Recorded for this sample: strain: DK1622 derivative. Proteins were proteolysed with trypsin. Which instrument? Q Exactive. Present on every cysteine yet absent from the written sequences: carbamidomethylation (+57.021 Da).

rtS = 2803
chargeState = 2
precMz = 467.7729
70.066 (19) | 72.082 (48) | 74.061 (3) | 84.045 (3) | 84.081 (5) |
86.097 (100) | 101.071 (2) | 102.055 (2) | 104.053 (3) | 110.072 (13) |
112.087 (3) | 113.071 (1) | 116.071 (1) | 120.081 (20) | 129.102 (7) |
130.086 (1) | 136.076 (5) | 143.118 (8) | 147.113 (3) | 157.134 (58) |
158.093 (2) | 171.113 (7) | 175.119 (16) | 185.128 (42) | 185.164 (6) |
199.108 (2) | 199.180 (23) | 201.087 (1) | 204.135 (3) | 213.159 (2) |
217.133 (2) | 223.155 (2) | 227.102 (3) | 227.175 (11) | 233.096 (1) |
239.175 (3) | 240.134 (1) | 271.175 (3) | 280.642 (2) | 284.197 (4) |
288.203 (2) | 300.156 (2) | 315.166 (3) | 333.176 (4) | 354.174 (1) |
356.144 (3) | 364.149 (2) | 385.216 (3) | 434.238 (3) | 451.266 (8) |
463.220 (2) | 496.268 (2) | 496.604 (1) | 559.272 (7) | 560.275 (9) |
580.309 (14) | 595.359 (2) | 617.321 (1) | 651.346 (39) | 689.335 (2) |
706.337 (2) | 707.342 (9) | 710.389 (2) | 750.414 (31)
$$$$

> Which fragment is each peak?
175.119 is y(1) +R; 288.203 is y(2) +I; 451.266 is y(3) +Y; 580.309 is y(4) +E; 651.346 is y(5) +A; 750.414 is y(6) +V; 185.128 is b(2) +AL; 284.197 is b(3) +V; 158.093 is y(1)-NH3; 271.175 is y(2)-NH3; 434.238 is y(3)-NH3; 157.134 is a(2); 143.118 is internal-VA-CO; 171.113 is internal-VA; 185.164 is internal-LV-CO; 201.087 is internal-AE; 213.159 is internal-LV; 300.156 is internal-VAE; 364.149 is internal-AEY; 463.220 is internal-VAEY; 72.082 is V immonium; 84.045 is E-H2O immonium; 86.097 is L/I immonium; 102.055 is E immonium; 112.087 is R-NH3 immonium; 136.076 is Y immonium

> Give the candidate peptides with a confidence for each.
* ALVAEYIR [firm, 99%]